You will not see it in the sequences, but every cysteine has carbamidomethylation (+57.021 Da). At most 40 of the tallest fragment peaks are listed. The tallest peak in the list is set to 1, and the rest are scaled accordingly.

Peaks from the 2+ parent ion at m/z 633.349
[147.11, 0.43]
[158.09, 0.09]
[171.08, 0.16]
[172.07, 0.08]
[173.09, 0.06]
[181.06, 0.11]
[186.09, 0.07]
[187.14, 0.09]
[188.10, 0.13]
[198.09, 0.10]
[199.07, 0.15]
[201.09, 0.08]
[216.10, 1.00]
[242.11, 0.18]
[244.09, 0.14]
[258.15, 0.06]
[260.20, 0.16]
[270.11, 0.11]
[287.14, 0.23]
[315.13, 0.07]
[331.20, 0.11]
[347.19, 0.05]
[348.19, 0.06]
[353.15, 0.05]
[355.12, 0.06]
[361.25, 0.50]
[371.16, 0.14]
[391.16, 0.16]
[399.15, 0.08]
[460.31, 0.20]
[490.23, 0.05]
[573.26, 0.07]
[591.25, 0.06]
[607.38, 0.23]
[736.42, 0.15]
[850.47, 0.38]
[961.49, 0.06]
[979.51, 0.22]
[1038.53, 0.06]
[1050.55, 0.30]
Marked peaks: 147.11 y1, 331.20 y3, 1038.53 y9
Peptide call: VKNFAEVFPSK (fairly high, 90%)
Modified residues: none | Calculated mass: 1264.6816 Da | Share of listed intensity explained: 9% | Bonds covered: 3 of 10 | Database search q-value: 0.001 | Observed mass: 1264.683 Da
Further peaks fit a co-eluting peptide: TNAENEFVTIK, charge 2, m/z 633.32; its peaks: 216.10 b2, 260.20 y2, 287.14 b3, 361.25 y3, 460.31 y4, 607.38 y5, 736.42 y6, 850.47 y7, 979.51 y8, 1050.55 y9

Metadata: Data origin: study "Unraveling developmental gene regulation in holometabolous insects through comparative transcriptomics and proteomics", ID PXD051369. The material is from Bombyx mori. Recorded for this sample: material: whole animal; time: egg, freshly laid (white); stage: egg. The digestion used trypsin. Acquisition: HCD on Orbitrap Exploris 480.